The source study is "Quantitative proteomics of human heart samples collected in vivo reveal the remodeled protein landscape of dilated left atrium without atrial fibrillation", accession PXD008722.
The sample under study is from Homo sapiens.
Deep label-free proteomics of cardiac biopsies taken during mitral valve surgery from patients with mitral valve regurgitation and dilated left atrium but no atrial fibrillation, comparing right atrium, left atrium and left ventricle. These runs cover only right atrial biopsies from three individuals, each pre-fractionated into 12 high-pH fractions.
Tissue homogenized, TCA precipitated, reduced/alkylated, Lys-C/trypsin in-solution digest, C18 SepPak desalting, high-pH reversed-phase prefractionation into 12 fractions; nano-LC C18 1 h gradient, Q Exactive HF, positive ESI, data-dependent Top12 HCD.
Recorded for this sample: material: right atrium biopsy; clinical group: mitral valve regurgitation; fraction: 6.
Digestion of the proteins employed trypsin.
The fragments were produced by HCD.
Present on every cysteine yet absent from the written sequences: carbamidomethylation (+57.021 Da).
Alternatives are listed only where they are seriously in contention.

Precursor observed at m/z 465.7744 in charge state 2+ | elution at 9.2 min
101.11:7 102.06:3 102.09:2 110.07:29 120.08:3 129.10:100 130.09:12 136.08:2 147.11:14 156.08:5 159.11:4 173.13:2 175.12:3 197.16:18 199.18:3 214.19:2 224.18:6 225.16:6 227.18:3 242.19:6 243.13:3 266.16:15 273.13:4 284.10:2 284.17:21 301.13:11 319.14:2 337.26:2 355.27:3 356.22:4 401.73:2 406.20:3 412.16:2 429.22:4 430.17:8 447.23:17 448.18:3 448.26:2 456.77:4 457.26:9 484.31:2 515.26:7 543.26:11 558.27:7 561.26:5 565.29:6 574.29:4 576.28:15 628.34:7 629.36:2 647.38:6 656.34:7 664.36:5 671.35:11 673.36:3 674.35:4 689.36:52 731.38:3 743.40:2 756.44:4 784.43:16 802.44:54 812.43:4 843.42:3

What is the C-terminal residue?
Lysine (K).

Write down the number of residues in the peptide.
It contains 7 residues.

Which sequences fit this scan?
KLIEYHK (99%)

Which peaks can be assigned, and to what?
y_1-H2O at 129.10; y_6 at 802.44; y_5 at 689.36; imm H at 110.07; y_2 at 284.17; y_3 at 447.23; b_6 at 784.43; y_2-H2O at 266.16; y_4 at 576.28; y_1 at 147.11; y_1-NH3 at 130.09; y_5-H2O at 671.35; internal YH at 301.13; internal IEYH at 543.26; parent-NH3 2+ at 457.26; internal EYH at 430.17; y_4-H2O at 558.27; a_1 at 101.11; b_2-H2O at 224.18; b_2-NH3 at 225.16; b_2 at 242.19; b_5 at 647.38; parent-H2O 2+ at 456.77; internal LIE at 356.22; y_3-H2O at 429.22; a_6 at 756.44; internal YH-CO at 273.13; internal LI at 227.18; internal LI-CO at 199.18; internal IE at 243.13; internal IEY at 406.20; b_3 at 355.27; imm E at 102.06; a_2 at 214.19; b_3-H2O at 337.26; internal EYH-H2O at 412.16; imm Y at 136.08; y_6 2+ at 401.73; b_4 at 484.31

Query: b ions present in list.
b2, b3, b4, b5 and b6.

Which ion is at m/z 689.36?
m/z 689.36 = y_5; the last 5 residues (IEYHK), charge 1+.